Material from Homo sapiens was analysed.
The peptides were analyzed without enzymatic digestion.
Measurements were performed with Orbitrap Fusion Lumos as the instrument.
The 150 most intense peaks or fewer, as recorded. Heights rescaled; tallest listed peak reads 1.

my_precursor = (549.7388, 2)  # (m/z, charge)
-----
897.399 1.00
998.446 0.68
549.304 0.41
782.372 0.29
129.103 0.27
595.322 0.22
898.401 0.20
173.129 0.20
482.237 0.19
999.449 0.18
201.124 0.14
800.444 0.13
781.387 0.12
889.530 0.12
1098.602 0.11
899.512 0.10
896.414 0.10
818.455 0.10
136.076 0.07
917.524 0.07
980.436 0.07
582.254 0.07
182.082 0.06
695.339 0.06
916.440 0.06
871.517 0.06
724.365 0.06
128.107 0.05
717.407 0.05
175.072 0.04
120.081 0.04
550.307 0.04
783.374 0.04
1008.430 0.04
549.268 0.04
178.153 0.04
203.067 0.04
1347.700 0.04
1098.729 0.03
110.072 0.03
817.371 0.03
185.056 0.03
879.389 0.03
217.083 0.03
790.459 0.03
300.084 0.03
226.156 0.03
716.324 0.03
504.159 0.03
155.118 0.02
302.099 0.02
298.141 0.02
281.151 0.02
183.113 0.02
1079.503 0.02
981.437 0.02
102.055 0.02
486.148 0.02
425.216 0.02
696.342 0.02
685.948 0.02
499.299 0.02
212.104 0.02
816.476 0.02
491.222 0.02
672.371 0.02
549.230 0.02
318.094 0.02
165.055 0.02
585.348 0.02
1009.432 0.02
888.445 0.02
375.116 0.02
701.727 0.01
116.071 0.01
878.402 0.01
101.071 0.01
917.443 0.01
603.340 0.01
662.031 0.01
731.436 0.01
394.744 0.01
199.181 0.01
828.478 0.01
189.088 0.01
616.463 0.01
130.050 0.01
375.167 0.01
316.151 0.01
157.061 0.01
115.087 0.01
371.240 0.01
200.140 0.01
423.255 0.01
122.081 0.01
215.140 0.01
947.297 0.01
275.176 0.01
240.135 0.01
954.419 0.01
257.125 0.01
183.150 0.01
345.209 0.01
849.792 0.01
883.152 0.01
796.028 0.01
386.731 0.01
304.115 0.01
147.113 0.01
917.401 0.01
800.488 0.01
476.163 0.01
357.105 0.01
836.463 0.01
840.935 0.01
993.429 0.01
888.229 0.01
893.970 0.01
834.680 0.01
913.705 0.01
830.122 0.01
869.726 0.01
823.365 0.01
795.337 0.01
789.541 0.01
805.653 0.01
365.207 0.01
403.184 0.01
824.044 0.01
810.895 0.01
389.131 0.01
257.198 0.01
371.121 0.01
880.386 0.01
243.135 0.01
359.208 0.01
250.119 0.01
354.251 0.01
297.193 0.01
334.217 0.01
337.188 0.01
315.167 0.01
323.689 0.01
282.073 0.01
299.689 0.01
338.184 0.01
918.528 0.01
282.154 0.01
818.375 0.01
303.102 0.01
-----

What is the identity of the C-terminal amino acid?
Y, tyrosine.

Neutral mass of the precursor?
It comes to 1097.463 Da, via (m/z − 1.00728) × 2.

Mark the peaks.
102.055 imm E
136.076 imm Y
175.072 a2
182.082 y1
185.056 b2-H2O
203.067 b2
300.084 b3-H2O
318.094 b3
338.184 y2
357.105 b4-H2O
375.116 b4
425.216 y3
476.163 a5
482.237 y4
486.148 b5-H2O
504.159 b5
595.322 y5
724.365 y6
781.387 y7
878.402 y8-H2O
879.389 y8-NH3
880.386 y8-NH3 M+1
896.414 y8
917.401 b9

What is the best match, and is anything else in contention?
DSDGELGSRY
Estimated confidence: confident